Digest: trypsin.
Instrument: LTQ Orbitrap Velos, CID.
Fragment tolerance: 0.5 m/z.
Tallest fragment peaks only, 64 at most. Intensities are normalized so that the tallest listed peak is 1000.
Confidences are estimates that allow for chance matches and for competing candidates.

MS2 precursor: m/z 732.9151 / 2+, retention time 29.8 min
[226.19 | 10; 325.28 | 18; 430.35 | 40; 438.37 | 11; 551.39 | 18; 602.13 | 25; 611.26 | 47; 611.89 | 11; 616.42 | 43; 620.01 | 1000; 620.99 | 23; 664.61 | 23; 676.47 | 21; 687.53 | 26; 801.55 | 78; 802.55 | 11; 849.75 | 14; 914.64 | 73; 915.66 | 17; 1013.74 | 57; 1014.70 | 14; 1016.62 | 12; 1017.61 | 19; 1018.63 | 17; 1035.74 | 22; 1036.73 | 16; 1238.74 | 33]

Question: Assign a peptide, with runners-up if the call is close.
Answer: LLPQVLNAWSTGR[+10.0083] (very strong)

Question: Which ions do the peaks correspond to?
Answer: 430.35 = y4; 616.42 = y5; 620.01 = y11(2+); 664.61 = b6; 676.47 = y12(2+); 687.53 = y6; 801.55 = y7; 802.55 = y7 iso1; 849.75 = b8; 914.64 = y8; 915.66 = y8 iso1; 1013.74 = y9; 1014.70 = y9 iso1; 1035.74 = b9; 1036.73 = b9 iso1; 1238.74 = y11

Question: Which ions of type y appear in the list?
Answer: y4, y5, y6, y7, y8, y9, y11 and y12.

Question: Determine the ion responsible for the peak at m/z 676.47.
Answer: What appears at m/z 676.47 is y12(2+), namely the last 12 residues (LPQVLNAWSTGR), charge 2+.

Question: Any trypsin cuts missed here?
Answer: There are none.